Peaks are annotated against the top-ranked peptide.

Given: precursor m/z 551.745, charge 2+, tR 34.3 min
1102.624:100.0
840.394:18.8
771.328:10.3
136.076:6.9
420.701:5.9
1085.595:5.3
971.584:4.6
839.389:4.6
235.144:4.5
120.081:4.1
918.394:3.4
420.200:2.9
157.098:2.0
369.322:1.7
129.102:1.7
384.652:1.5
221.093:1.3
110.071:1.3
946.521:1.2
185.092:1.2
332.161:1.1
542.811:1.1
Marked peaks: 771.328 is y8, 918.394 is y9, 185.092 is b2, 332.161 is b3, 157.098 is a2, 110.071 is immonium H, 120.081 is immonium F
Leading candidate: SPFPSGSEHSA
Estimated confidence: 60%
Other possibilities: something else 40%

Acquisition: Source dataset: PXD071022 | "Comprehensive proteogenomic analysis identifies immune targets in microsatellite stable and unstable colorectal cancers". Sample: Homo sapiens. Recorded for this sample: material: primary tumor tissue (colon); clinical group: colorectal adenocarcinoma; extract: HLA class I peptides (W6/32 immunoprecipitation). Measurement was carried out with no protease digestion. Analysis was carried out on Orbitrap Ascend.